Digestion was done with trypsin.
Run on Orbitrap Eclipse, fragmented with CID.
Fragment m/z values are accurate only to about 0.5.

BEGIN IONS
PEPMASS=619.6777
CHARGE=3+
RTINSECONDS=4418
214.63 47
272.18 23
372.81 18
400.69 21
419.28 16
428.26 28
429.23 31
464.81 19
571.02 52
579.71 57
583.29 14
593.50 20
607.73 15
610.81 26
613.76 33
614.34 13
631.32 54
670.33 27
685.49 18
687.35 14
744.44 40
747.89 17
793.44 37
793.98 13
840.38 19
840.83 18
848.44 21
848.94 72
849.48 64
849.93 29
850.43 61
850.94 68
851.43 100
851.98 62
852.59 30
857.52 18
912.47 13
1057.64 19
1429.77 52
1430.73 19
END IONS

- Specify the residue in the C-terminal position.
  The residue is arginine (R).

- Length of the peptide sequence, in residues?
  Residues: 14.

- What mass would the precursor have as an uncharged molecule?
  That works out to 1856.011 Da: (m/z − 1.00728) × 3.

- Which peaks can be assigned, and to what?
  y2 272.18; y3 428.26; y3++ 214.63; y6 687.35; y7++ 400.69; b1 419.28; b3 631.32; b4 744.44; b4++ 372.81; b5 857.52; b5++ 429.23; b6++ 464.81; b7 1057.64; b11 1429.77; b12++ 793.44; y5-NH3 583.29; y6-NH3 670.33; y8-NH3 912.47; b3-NH3 or y11++ 614.34; b11 isotope 1430.73

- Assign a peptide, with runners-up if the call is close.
  (+304.21)-NPDILAEISGDRPR [0.99]